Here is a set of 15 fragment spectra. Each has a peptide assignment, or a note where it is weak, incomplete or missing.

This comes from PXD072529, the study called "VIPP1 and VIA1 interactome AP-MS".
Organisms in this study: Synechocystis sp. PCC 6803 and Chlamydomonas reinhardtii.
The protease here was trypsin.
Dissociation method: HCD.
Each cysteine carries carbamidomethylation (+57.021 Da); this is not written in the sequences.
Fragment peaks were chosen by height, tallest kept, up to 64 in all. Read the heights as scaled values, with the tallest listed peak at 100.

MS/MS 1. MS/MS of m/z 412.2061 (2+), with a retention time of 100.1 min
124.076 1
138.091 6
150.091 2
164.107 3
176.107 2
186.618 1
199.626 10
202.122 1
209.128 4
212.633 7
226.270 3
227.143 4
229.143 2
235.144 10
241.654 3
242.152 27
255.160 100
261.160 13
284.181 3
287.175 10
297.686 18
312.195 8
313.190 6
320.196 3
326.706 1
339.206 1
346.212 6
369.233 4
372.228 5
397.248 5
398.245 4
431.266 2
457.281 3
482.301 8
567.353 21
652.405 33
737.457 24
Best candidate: unknown

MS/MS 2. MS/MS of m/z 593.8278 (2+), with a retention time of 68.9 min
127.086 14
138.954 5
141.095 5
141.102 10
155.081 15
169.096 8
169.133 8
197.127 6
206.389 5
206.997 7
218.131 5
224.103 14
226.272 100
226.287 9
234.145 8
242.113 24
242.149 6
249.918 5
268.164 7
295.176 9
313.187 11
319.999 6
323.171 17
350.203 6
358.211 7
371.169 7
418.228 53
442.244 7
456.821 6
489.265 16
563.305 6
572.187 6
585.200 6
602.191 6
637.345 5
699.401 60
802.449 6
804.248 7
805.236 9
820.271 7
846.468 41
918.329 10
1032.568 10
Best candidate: unassigned

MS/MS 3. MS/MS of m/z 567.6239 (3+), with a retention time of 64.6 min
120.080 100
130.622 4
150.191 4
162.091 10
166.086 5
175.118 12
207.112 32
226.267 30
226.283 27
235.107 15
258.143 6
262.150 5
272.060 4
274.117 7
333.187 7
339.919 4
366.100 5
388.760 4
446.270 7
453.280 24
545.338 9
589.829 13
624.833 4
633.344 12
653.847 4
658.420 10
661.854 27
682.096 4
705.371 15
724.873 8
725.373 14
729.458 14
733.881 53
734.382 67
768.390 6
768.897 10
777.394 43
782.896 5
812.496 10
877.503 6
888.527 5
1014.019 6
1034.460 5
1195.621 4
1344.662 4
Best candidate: unidentified

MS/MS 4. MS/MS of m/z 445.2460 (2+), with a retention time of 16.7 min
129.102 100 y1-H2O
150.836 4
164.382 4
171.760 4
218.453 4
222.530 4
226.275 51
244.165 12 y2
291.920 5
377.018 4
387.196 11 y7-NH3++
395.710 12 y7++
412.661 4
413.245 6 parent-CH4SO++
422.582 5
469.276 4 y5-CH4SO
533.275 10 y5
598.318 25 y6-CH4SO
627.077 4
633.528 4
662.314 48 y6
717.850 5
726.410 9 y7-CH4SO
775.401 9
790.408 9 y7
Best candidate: VKEAM(+15.99)APK, probability 75%

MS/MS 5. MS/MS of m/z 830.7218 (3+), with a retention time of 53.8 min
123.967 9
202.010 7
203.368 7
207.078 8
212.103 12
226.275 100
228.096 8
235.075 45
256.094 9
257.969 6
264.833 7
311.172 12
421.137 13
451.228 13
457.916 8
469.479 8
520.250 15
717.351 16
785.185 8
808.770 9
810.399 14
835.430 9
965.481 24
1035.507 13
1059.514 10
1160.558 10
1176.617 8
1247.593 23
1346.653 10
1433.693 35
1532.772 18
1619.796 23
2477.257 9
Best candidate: not identified

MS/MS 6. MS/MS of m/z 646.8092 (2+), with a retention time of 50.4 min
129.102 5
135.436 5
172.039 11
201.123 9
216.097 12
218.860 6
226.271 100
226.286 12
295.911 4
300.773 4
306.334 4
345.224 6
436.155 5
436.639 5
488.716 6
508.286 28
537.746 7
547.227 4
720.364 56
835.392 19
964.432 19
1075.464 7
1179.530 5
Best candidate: no confident match

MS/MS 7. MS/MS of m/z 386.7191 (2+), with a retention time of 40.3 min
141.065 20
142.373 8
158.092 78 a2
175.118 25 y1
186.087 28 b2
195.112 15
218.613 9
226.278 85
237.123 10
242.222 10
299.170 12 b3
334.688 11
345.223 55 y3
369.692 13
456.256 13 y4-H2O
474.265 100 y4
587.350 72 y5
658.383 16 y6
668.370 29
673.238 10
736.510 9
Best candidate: NALEGLR, probability 90%

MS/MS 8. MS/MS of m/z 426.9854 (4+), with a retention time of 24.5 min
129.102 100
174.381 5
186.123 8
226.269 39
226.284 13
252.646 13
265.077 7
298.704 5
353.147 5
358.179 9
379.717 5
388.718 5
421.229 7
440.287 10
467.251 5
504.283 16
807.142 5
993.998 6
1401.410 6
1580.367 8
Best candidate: unknown

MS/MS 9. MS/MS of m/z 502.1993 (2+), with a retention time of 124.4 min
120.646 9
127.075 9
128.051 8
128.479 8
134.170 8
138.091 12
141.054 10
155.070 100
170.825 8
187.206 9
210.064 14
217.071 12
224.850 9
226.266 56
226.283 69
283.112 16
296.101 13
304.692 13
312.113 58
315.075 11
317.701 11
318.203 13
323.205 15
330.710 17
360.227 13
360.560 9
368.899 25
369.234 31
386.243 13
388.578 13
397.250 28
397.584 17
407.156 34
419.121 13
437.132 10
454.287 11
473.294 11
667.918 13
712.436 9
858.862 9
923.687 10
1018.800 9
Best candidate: unknown

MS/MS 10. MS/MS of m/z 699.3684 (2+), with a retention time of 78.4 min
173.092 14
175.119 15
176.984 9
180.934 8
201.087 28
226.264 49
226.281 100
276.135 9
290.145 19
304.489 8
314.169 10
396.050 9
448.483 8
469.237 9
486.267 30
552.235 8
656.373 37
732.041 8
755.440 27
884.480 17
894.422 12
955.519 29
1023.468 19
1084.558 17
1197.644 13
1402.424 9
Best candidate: no reliable match

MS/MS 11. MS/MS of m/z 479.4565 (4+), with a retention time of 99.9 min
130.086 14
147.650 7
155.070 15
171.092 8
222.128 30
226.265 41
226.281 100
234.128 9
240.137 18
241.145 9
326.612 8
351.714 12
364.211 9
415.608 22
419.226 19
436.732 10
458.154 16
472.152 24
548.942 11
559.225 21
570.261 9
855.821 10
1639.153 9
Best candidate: unidentified

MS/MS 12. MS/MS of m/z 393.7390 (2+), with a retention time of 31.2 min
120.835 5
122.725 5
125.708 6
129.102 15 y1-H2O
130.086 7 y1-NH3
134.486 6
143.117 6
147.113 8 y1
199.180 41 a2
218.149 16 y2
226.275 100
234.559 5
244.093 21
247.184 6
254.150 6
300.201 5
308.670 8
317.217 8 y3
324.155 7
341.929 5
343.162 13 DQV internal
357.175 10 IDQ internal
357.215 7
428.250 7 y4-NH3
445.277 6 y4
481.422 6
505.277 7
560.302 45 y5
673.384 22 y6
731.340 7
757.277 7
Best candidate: LIDQVAK, probability 99%

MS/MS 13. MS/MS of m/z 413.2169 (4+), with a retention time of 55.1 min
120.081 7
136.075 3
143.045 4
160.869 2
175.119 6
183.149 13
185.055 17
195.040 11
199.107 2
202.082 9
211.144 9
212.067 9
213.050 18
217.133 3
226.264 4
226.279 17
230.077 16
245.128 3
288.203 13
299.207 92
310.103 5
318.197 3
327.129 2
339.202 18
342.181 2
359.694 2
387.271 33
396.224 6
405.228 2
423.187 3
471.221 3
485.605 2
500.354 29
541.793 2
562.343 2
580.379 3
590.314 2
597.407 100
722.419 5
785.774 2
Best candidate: unassigned

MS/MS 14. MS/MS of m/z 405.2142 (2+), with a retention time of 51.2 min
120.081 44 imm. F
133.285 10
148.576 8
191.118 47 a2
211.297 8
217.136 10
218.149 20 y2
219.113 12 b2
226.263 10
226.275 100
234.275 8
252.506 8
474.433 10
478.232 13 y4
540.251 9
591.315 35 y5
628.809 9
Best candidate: AFLMEAK, probability 75%

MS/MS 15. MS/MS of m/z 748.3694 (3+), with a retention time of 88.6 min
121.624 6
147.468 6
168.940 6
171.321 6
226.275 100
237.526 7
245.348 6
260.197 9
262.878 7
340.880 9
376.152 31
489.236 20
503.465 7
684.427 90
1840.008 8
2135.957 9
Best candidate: no peptide assigned